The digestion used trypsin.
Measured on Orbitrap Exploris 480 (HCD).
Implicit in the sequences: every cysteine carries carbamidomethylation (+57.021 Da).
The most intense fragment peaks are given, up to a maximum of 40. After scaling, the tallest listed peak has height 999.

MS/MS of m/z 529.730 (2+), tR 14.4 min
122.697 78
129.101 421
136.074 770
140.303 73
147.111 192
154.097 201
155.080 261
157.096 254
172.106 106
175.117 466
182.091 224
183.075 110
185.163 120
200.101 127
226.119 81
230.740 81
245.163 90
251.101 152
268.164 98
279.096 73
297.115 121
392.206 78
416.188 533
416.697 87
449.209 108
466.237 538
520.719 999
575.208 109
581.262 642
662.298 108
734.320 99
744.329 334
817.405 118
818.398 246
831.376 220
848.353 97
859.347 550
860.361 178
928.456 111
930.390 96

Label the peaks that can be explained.
175.12 y1 +R | 466.24 y3 +YQ | 581.26 y4 +D | 744.33 y5 +Y | 859.35 y6 +D | 930.39 y7 +A | 200.10 b2 +QA | 449.21 y3-NH3 | 182.09 b2-H2O | 183.08 b2-NH3 | 297.12 b3-H2O | 575.21 b5-H2O | 172.11 a2 | 520.72 prec-H2O++ | 251.10 internal-DY-CO | 279.10 internal-DY | 136.07 imm(Y)

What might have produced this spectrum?
QADYDYQR, probability 99%

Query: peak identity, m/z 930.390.
The signal at m/z 930.390 corresponds to y7, namely the last 7 residues (ADYDYQR), charge 1+.